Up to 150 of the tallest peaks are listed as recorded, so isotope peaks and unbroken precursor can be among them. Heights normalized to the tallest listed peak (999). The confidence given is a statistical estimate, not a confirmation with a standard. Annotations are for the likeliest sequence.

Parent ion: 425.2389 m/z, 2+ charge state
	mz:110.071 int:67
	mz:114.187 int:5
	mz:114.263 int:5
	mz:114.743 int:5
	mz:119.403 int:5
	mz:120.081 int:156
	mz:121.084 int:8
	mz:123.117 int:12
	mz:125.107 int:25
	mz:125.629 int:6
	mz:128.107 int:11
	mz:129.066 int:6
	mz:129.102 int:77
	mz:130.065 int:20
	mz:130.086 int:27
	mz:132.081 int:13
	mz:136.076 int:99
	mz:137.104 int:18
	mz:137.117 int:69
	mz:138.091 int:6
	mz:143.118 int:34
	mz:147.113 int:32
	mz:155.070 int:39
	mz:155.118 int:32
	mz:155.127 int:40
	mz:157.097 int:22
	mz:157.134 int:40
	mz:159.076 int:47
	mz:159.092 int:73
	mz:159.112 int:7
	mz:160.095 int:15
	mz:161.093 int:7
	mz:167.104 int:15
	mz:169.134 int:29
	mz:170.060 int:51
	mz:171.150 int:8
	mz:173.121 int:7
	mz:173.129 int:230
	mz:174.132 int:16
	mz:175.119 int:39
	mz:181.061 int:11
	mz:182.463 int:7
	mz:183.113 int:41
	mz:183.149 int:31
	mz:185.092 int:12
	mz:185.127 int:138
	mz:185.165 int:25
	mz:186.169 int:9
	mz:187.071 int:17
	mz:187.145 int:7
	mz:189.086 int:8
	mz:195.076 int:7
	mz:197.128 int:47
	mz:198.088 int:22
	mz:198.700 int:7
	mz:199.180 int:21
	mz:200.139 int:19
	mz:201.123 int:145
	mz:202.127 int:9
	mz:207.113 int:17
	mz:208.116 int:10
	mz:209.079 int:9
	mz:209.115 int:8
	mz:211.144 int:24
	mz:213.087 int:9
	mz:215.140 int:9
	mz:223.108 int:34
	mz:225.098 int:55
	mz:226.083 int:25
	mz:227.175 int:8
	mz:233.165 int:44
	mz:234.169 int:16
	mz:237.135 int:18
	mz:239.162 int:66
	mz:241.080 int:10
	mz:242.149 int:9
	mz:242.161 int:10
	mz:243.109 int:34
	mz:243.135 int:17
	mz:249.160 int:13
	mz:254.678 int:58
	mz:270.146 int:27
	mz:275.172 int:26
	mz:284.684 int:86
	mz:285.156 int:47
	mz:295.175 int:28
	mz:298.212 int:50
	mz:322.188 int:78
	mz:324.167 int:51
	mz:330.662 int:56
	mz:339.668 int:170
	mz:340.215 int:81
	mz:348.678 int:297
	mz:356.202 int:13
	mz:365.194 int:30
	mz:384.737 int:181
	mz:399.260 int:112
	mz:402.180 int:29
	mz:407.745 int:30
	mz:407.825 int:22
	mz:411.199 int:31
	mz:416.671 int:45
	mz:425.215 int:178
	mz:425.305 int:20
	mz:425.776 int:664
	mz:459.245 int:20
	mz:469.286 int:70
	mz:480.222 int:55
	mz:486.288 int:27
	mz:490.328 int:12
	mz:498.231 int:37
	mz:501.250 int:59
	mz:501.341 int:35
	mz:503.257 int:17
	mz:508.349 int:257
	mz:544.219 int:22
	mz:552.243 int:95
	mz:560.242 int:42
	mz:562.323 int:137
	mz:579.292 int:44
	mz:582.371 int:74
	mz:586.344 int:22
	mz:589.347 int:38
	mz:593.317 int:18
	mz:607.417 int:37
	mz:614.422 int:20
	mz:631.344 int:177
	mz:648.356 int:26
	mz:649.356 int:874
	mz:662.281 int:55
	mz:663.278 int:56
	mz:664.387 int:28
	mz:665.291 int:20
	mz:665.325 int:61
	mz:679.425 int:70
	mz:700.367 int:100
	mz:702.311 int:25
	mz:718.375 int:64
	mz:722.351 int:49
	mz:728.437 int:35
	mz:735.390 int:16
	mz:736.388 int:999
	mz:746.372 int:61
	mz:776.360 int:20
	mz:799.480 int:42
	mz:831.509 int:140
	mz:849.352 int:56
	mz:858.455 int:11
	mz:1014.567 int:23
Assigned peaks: 185.127 y1 +R[Label:13C(6)15N(4)], 298.212 y2 +L, 399.260 y3 +T, 562.323 y4 +Y, 649.356 y5 +S, 736.388 y6 +S, 201.123 b2 +LS, 631.344 y5-H2O, 718.375 y6-H2O, 183.113 b2-H2O, 270.146 b3-H2O, 173.129 a2, 187.145 int(TL-CO), 197.128 int(TL-H2O), 215.140 int(TL), 136.076 immonium Y, 174.132 a2 M+1, 202.127 b2 M+1
Proposed peptide: LSSYTLR[Label:13C(6)15N(4)]
How sure: 99%
PTMs: a heavy SILAC label on R7
Chemical formula: C31[13C]6H62N6[15N]4O12
Precursor mass error: +0.1 ppm
Share of listed intensity explained: 35%
Cleavages seen: 6 of 6
Protein match: SLAM family member 6 (SLAMF6, Q96DU3)
Residues whose order the peaks leave open: none

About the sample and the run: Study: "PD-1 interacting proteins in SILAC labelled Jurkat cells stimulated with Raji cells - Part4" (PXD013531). In terms of species, the sample is from Homo sapiens. The sample was digested using trypsin. The instrument was Orbitrap Fusion Lumos. These are deconvoluted peaks, so an ion of higher charge, the precursor included, can appear at its 1+ m/z.